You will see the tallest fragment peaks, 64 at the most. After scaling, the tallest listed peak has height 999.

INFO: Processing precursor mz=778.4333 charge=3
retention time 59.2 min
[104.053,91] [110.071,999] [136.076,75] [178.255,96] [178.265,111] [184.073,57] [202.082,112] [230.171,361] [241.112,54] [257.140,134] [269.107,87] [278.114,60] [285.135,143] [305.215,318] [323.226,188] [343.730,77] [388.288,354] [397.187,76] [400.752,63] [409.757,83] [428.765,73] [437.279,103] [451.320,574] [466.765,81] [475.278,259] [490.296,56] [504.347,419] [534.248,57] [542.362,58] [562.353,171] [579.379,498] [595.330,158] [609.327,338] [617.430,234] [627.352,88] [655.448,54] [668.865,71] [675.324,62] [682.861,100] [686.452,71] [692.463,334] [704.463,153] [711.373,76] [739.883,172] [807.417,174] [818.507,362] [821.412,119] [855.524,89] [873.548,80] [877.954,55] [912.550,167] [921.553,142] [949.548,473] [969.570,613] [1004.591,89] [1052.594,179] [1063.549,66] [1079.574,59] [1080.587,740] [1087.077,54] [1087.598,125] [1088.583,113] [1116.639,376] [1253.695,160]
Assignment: K[TMTpro]ALSNMMHFGGYIQK[TMTpro] (55%); [TMTpro]-KALSNMMHFGGYIQK[TMTpro] (40%)
Too few site-determining ions to place the modification firmly.
Protein: Troponin T, cardiac muscle (Tnnt2, P50752)
Position in protein: 189-203
Ions assigned (best match): 104.053: imm(M), 110.071: imm(H), 136.076: imm(Y), 184.073: int SN-H2O, 202.082: int SN, 241.112: int MH-CO, 257.140: int HF-CO, 269.107: int MH, 278.114: int GGY, 285.135: int HF, 305.215: cleaved tag, 343.730: b4-H2O^2+, 400.752: b5-H2O^2+, 409.757: b5^2+, 451.320: y1, 466.765: b6-NH3^2+, 475.278: b6^2+, 504.347: b2, 562.353: y2-NH3, 579.379: y2, 609.327: b8^2+, 617.430: b3, 627.352: y8^2+, 682.861: b9^2+, 686.452: b4-H2O, 692.463: y3, 704.463: b4, 711.373: b10^2+, 739.883: b11^2+, 818.507: b5, 821.412: b12^2+, 855.524: y4, 877.954: b13^2+, 912.550: y5, 921.553: a6, 949.548: b6, 969.570: y6, 1052.594: a7, 1080.587: b7, 1116.639: y7, 1253.695: y8

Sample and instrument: The sample was taken from Mus musculus. Sample conditions: material: heart. Protein cleavage by trypsin. Instrument: Orbitrap Fusion Lumos (fragmentation by HCD).